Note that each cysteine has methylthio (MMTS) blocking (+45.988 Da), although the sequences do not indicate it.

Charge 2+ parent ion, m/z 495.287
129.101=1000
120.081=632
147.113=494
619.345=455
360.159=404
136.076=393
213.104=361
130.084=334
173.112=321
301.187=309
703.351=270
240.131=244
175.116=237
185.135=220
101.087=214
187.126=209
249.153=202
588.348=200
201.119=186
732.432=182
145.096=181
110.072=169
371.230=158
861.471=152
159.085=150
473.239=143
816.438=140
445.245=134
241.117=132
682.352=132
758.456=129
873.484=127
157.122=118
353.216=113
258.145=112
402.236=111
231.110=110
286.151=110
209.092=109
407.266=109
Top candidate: KEIPDFIK
Certainty: near certain, 99%
Modifications: none
Molecular formula: C47H76N10O13
Protein match: Raftlin (RFTN1, Q7SZI5)
Position in protein: 139-146
Measured neutral mass: 988.559 Da
Residues whose order the peaks leave open: P4-D5, F6-I7
Interpreted peaks:
imm. F: 120.081
y1-H2O+: 129.101
y1+: 147.113
b2-H2O+: 240.131
b2-NH3+: 241.117
b2+: 258.145
b3-H2O+: 353.216
b3+: 371.230
y3+: 407.266
internal IPDF: 473.239
y5+: 619.345
y6+: 732.432
y7+: 861.471

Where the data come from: Species of origin: Gallus gallus. Sample details: strain: specific-pathogen-free White Leghorn; material: spleen; time: 4 days post-infection. The digestion used trypsin. MS/MS acquired on Q Exactive.